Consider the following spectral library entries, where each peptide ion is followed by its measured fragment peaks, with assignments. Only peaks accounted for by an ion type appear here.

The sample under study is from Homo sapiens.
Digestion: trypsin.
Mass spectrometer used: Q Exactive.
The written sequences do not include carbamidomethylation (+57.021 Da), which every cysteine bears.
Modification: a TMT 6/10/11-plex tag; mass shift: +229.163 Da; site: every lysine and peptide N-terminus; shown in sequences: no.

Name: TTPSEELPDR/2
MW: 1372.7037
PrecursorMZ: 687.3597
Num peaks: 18
112.087 143 imm R-NH3
158.092 197 y1-NH3
175.119 999 y1
230.170 630 cleaved tag
272.135 65 y2-H2O
331.217 270 b1
370.171 170 y3-NH3
387.198 146 y3
432.265 132 b2
443.178 74 int PSEE
500.282 235 y4
629.325 76 y5
717.396 85 a5
745.391 144 b5
846.440 115 a6
874.433 253 b6
942.452 129 y8
987.520 64 b7
Conf.: secure

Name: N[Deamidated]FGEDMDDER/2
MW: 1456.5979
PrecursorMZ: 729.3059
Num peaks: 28
112.087 84 imm R-NH3
120.080 75 imm F
158.092 117 y1-NH3
175.119 698 y1
217.081 50 int ED-CO
230.170 426 cleaved tag
245.076 65 int ED
247.075 53 int DM
286.151 72 y2-H2O
287.135 141 y2-NH3
302.098 32 int GED
304.161 999 y2
345.196 955 b1
362.102 39 int DMD
402.162 45 y3-NH3
419.188 171 y3
449.165 35 int FGED
492.267 64 b2
549.286 68 b3
650.337 48 a4
665.255 205 y5
678.330 90 b4
780.282 36 y6
793.355 226 b5
966.345 34 y8
1039.429 58 b7
1113.413 243 y9
1154.442 42 b8
Conf.: secure

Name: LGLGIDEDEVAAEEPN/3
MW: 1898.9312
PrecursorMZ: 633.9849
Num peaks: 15
133.060 133 y1
213.086 179 y2-NH3
217.081 119 int DE-CO
230.113 999 y2
230.170 330 cleaved tag
245.076 439 int DE
400.275 212 b2
485.367 148 a3
513.360 229 b3
570.381 692 b4
655.472 222 a5
683.463 312 b5
798.492 404 b6
1042.562 238 b8
1171.599 277 b9
Conf.: secure

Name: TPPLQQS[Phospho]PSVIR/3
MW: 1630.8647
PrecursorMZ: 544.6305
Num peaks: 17
112.087 168 imm R-NH3
158.092 189 y1-NH3
175.119 580 y1
230.170 757 cleaved tag
271.175 73 y2-NH3
288.202 112 y2
303.222 93 a1
331.217 999 b1
428.268 105 b2
436.255 62 int PPLQ
474.301 157 y4
511.972 122 precursor-H3PO4+++
571.354 366 y5
610.411 140 a4
638.405 247 b4
640.375 120 y6-H3PO4
768.431 133 y7-H3PO4
Conf.: secure

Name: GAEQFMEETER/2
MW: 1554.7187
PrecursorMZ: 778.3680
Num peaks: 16
112.087 136 imm R-NH3
120.081 367 imm F
158.092 319 y1-NH3
175.119 999 y1
230.170 735 cleaved tag
287.191 69 b1
330.234 76 a2
358.229 73 b2
405.174 70 int EQF
405.208 108 y3
487.271 143 b3
615.330 198 b4
734.401 133 a5
762.395 149 b5
893.440 68 b6
1022.480 91 b7
Conf.: secure

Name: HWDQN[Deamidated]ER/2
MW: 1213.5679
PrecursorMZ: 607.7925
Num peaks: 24
110.071 359 imm H
112.087 68 imm R-NH3
157.108 20 y1-H2O
158.092 87 y1-NH3
159.091 65 imm W
175.119 426 y1
230.170 657 cleaved tag
244.092 24 int DQ
286.151 67 y2-H2O
287.135 113 y2-NH3
304.161 999 y2
339.234 140 a1
367.229 260 b1
402.162 33 y3-NH3
419.188 59 y3
525.313 22 a2
529.236 27 y4-H2O
530.220 38 y4-NH3
547.247 125 y4
553.309 41 b2
668.334 212 b3
796.394 47 b4
848.351 23 y6
911.424 58 b5
Conf.: secure